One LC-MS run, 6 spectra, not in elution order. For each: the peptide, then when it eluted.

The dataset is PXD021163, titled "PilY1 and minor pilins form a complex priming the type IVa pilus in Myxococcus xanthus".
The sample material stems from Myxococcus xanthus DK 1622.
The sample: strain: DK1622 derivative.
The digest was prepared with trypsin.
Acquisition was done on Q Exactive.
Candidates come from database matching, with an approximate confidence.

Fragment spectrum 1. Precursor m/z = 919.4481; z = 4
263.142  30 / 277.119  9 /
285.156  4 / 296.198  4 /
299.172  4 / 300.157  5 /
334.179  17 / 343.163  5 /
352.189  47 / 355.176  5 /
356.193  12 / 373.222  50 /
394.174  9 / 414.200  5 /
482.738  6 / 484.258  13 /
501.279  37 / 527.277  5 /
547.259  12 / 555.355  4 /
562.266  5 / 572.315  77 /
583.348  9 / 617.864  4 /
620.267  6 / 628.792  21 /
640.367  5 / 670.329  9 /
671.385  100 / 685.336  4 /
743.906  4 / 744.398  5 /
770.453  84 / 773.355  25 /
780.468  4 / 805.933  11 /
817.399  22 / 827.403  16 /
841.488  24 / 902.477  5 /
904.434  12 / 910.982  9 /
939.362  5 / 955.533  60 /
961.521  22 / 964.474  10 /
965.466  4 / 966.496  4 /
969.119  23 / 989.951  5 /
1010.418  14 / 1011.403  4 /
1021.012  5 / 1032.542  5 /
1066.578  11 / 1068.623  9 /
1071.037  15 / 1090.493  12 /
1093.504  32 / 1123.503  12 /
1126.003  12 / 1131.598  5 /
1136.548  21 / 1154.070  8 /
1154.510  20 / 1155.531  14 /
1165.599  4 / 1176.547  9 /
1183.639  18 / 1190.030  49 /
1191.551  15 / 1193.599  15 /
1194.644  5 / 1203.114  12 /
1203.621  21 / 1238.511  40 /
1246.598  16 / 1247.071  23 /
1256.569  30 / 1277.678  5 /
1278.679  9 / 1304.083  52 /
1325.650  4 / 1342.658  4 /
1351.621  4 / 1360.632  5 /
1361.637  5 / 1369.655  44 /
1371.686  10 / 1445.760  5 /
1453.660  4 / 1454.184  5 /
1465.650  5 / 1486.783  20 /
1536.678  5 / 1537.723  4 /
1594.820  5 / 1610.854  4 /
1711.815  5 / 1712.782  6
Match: RNAEQAFFEYIPMDHGASDAGAIDINAVVAQPTR - 99%
Marked peaks: 277.119 -> int(FE), 285.156 -> int(NAV), 299.172 -> int(INA), 300.157 -> int(AID), 343.163 -> int(DIN), 356.193 -> y3-17, 373.222 -> y3, 414.200 -> int(DINA), 482.738 -> b8^2, 484.258 -> y4-17, 501.279 -> y4, 547.259 -> b9^2, 572.315 -> y5, 628.792 -> b10^2, 670.329 -> b6, 671.385 -> y6, 685.336 -> b11^2, 770.453 -> y7, 805.933 -> y16^2, 817.399 -> b7, 841.488 -> y8, 904.434 -> y26^3, 955.533 -> y9, 964.474 -> b8, 969.119 -> b27^3, 1068.623 -> y10, 1090.493 -> b19^2, 1093.504 -> b9, 1126.003 -> b20^2, 1154.510 -> b21^2, 1183.639 -> y11, 1190.030 -> b22^2, 1256.569 -> b10, 1304.083 -> b24^2, 1360.632 -> b25^2, 1369.655 -> b11, 1610.854 -> y16, 1712.782 -> b14
Elution time: 90.2 minutes

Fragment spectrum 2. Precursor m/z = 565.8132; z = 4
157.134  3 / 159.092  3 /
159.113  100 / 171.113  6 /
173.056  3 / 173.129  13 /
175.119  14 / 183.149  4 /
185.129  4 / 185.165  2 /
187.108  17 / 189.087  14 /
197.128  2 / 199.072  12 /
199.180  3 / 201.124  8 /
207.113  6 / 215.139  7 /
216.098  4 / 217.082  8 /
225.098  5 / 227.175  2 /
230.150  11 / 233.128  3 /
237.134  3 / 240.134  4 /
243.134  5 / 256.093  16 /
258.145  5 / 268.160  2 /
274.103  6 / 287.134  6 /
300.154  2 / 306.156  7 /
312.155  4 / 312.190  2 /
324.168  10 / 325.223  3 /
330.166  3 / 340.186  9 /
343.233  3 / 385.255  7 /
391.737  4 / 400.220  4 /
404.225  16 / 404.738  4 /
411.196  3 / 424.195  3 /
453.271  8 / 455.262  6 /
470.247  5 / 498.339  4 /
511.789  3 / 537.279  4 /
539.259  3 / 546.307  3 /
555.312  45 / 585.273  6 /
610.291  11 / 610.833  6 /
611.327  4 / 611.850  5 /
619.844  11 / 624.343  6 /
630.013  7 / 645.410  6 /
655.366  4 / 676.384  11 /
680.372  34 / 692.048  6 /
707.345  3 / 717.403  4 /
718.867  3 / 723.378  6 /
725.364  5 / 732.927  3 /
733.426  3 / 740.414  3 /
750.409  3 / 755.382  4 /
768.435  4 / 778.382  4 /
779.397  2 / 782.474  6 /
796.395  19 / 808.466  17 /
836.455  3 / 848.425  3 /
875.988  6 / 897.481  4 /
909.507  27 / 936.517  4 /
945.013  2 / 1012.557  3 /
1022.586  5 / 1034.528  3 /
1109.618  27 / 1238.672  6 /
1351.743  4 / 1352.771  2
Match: SVSVHSQAIIESLTKIYGATR - 99%
Marked peaks: 157.134 -> int(AI-28), 159.113 -> a2, 173.129 -> int(SL-28), 175.119 -> y1, 185.129 -> int(AI), 187.108 -> b2, 197.128 -> int(LT-18), 199.180 -> int(II-28), 201.124 -> int(SL), 215.139 -> int(LT), 216.098 -> int(SQ), 225.098 -> int(HS), 227.175 -> int(II), 230.150 -> int(TK), 237.134 -> int(VH), 243.134 -> int(IE), 287.134 -> int(SQA), 306.156 -> int(SVH-18), 312.155 -> int(IES-18), 324.168 -> int(SVH), 325.223 -> int(LTK-18), 330.166 -> int(IES), 343.233 -> int(LTK), 400.220 -> int(SQAI), 404.225 -> y4, 404.738 -> y7^2, 411.196 -> int(SVHS), 424.195 -> int(HSQA), 455.262 -> y8^2, 511.789 -> b10^2, 546.307 -> y10-18^2, 555.312 -> y10^2, 610.833 -> y11-18^2, 611.327 -> y11-17^2, 619.844 -> y11^2, 630.013 -> y17^3, 676.384 -> y12^2, 680.372 -> y6, 692.048 -> y19^3, 707.345 -> b7-18, 725.364 -> b7, 732.927 -> y13^2, 733.426 -> y13^2 iso1, 768.435 -> y14^2, 778.382 -> b8-18, 796.395 -> b8, 808.466 -> y7, 875.988 -> y16^2, 909.507 -> y8, 1109.618 -> y10, 1238.672 -> y11
Apparently also in the isolation window: DTGLSIPTEHFLPIR [z=3] - 217.082 -> b2, 274.103 -> b3, 385.255 -> y3, 498.339 -> y4, 645.410 -> y5, 1012.557 -> y8
Elution time: 81.8 minutes

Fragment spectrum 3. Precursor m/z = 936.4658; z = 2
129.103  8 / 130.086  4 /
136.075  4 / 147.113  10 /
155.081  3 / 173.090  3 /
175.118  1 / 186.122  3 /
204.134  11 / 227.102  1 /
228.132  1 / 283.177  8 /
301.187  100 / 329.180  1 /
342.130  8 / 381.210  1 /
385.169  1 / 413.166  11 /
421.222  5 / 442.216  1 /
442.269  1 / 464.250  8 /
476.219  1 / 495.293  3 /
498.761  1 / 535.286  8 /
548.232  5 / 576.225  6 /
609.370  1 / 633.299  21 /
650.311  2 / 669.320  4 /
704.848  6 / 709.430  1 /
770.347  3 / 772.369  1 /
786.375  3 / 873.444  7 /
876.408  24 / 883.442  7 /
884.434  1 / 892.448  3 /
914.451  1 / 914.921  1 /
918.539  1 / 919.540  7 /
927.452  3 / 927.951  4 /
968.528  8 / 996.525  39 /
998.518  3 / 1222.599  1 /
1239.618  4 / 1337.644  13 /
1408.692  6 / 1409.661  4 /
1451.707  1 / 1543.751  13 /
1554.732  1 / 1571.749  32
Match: TYRPDHLIPEDAYPGK - 99%
Marked peaks: 129.103 -> y1-18, 130.086 -> y1-17, 136.075 -> immonium Y, 147.113 -> y1, 155.081 -> int(PG), 186.122 -> y2-18, 204.134 -> y2, 227.102 -> int(PE), 283.177 -> y3-18, 301.187 -> y3, 342.130 -> int(PED), 413.166 -> int(PEDA), 421.222 -> b3, 464.250 -> y4, 498.761 -> b8^2, 535.286 -> y5, 576.225 -> int(PEDAY), 633.299 -> b5, 650.311 -> y6, 669.320 -> b11^2, 704.848 -> b12^2, 770.347 -> b6, 786.375 -> b13^2, 876.408 -> y8, 883.442 -> b7, 927.452 -> p-18^2, 927.951 -> p-17^2, 968.528 -> a8, 996.525 -> b8, 1222.599 -> b10, 1239.618 -> y11, 1337.644 -> b11, 1408.692 -> b12, 1451.707 -> y13, 1543.751 -> a13, 1554.732 -> b13-17, 1571.749 -> b13
Elution time: 43.9 minutes

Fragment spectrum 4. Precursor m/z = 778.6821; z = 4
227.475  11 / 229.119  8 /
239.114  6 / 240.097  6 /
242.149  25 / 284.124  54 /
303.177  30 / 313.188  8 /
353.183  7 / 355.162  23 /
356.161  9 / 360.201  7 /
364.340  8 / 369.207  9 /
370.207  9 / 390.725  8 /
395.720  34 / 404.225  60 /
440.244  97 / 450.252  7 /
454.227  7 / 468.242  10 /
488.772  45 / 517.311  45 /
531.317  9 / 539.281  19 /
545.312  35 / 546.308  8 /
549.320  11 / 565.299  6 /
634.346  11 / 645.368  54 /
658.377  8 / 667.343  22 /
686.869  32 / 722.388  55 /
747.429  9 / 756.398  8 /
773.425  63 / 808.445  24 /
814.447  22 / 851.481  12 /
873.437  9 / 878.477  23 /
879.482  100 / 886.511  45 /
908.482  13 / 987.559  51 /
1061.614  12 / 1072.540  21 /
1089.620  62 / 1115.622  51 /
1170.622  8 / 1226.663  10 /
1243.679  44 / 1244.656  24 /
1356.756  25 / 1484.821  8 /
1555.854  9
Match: VRGHVTSAAPLPADALAQLQQTLQQLTQR - 99%
Marked peaks: 242.149 -> int(QL), 284.124 -> int(PAD), 303.177 -> y2, 313.188 -> int(LAQ), 355.162 -> int(PADA), 360.201 -> b7-18^2, 369.207 -> b7^2, 370.207 -> int(QLQ), 395.720 -> b8-18^2, 404.225 -> y3, 440.244 -> b9^2, 450.252 -> b4, 468.242 -> int(PADAL), 488.772 -> b10^2, 517.311 -> y4, 531.317 -> b5-18, 539.281 -> int(PADALA), 545.312 -> b11^2, 549.320 -> b5, 565.299 -> int(PLPADA), 645.368 -> y5, 686.869 -> b14^2, 722.388 -> b15^2, 756.398 -> y6-17, 773.425 -> y6, 808.445 -> b8, 814.447 -> b17^2, 851.481 -> a9, 878.477 -> b18^2, 879.482 -> b9, 886.511 -> y7, 987.559 -> y8, 1089.620 -> b11, 1115.622 -> y9, 1226.663 -> y10-17, 1243.679 -> y10, 1356.756 -> y11, 1484.821 -> y12, 1555.854 -> y13
Elution time: 118.8 minutes

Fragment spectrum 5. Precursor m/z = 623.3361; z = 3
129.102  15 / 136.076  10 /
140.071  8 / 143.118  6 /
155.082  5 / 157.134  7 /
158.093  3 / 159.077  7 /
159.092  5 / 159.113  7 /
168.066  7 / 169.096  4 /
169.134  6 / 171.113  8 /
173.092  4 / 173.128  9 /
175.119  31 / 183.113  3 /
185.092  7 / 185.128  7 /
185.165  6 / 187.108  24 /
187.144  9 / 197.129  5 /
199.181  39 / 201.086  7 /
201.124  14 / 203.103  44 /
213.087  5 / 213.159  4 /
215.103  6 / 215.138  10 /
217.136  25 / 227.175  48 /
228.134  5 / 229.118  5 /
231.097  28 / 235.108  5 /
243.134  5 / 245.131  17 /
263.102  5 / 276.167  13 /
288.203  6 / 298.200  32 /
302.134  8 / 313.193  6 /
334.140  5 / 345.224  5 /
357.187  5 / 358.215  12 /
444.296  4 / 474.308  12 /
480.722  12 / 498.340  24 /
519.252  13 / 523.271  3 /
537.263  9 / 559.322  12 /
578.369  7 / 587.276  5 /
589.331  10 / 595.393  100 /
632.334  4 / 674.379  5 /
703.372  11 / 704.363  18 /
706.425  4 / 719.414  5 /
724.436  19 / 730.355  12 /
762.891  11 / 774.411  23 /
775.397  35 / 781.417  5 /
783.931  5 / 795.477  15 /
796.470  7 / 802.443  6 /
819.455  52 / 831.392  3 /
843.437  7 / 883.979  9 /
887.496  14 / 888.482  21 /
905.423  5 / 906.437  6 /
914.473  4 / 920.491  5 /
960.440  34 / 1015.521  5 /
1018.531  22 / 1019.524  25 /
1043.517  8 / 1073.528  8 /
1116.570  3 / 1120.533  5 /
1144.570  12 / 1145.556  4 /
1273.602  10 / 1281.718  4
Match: TEAERPFELAEPPLLR - 99%
Marked peaks: 157.134 -> int(LA-28), 158.093 -> y1-17, 173.092 -> int(EA-28), 175.119 -> y1, 185.128 -> int(LA), 199.181 -> int(LL-28), 201.086 -> int(EA), 203.103 -> a2, 213.087 -> b2-18, 215.138 -> int(EL-28), 227.175 -> int(LL), 231.097 -> b2, 243.134 -> int(EL), 288.203 -> y2, 298.200 -> y5^2, 302.134 -> b3, 357.187 -> int(AER), 480.722 -> b8^2, 498.340 -> y4, 537.263 -> b9^2, 578.369 -> y5-17, 587.276 -> b5, 595.393 -> y5, 706.425 -> y6-18, 719.414 -> y12^2, 724.436 -> y6, 783.931 -> y13^2, 795.477 -> y7, 819.455 -> y14^2, 831.392 -> b7, 883.979 -> y15^2, 960.440 -> b8, 1073.528 -> b9, 1116.570 -> a10, 1144.570 -> b10, 1273.602 -> b11, 1281.718 -> y11
Elution time: 74.6 minutes

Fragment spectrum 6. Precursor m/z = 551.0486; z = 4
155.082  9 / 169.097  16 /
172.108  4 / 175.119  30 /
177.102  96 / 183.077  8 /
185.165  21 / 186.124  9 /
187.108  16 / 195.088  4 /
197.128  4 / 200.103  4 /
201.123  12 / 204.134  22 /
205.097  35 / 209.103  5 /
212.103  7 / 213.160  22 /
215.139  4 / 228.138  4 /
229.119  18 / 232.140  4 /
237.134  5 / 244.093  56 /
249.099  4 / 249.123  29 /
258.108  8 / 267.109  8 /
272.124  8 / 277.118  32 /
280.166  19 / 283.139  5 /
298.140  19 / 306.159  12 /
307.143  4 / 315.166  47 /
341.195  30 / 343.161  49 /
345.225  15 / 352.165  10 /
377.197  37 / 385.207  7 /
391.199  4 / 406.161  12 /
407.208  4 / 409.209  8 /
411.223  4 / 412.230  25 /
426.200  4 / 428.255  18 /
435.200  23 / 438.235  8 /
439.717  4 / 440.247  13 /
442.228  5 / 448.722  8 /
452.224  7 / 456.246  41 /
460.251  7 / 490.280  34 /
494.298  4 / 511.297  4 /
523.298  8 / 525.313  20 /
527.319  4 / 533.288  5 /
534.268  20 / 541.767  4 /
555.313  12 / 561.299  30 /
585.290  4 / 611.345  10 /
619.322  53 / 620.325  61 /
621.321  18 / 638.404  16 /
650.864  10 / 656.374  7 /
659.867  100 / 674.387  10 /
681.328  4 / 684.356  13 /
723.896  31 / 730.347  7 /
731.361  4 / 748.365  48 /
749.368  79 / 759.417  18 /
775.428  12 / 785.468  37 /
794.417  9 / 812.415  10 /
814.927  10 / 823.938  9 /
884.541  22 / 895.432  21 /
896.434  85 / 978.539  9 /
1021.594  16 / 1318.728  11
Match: AGDVIVEAGAPAEHVFLLAHGK - 99%
Marked peaks: 186.124 -> y2-18, 187.108 -> y2-17, 200.103 -> int(AGA), 204.134 -> y2, 244.093 -> b3, 258.108 -> int(EAG), 272.124 -> int(GDV), 298.140 -> int(PAE), 315.166 -> a4, 341.195 -> y3, 343.161 -> b4, 385.207 -> int(GDVI), 412.230 -> y4, 435.200 -> int(PAEH), 438.235 -> b5-18, 440.247 -> y12^3, 456.246 -> b5, 511.297 -> y9^2, 525.313 -> y5, 527.319 -> a6, 533.288 -> y21^4, 534.268 -> int(PAEHV), 555.313 -> b6, 611.345 -> y11^2, 638.404 -> y6, 650.864 -> y12-18^2, 659.867 -> y12^2, 684.356 -> b7, 723.896 -> y14^2, 759.417 -> y15^2, 785.468 -> y7, 812.415 -> b9, 814.927 -> y16-18^2, 823.938 -> y16^2, 884.541 -> y8, 1021.594 -> y9, 1318.728 -> y12
Apparently also in the isolation window: GFFEEIAMR [z=2] - 175.119 -> y1, 205.097 -> b2, 306.159 -> y2, 352.165 -> b3, 377.197 -> y3, 490.280 -> y4, 619.322 -> y5, 748.365 -> y6, 895.432 -> y7
Elution time: 72.5 minutes